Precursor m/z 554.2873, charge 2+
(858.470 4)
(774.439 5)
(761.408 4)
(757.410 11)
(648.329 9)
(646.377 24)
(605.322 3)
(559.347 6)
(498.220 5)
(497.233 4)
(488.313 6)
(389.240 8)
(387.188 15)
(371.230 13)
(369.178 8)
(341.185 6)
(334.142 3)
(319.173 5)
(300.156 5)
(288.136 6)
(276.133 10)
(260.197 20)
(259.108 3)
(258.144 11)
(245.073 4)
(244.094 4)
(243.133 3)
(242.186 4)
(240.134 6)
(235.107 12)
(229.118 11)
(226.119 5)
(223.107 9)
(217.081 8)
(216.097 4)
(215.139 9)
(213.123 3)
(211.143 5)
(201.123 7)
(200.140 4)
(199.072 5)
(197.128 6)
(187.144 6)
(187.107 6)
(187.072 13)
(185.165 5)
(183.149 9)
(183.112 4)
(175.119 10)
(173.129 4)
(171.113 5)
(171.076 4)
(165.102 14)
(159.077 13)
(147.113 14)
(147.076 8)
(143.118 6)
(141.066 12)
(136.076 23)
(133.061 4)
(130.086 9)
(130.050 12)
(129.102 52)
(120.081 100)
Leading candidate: ADFQSAVEIK
P(correct): 0.99
Chemical formula: C49H78N12O17
Intensity explained: 53%
Backbone bonds with an ion: 8 of 9
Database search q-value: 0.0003
Precursor neutral mass: 1106.560 Da
Peak labels: imm. F (120.081), y1-H2O (129.102), y1-NH3 (130.086), y1 (147.113), a2 (159.077), b2 (187.072), int. SAV-H2O (240.134), y2-H2O (242.186), int. SAV (258.144), y2 (260.197), int. AVE (300.156), b3 (334.142), y3-H2O (371.230), int. SAVE (387.188), y3 (389.240), y4 (488.313), y5 (559.347), y6 (646.377), y7-NH3 (757.410), y7 (774.439)

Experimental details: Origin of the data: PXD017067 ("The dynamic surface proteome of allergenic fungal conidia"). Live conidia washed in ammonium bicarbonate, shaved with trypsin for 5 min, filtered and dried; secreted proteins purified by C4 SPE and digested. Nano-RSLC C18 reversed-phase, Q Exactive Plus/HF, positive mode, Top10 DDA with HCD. The sample: organism: Alternaria alternata; material: resting conidia. Digestion enzyme: trypsin.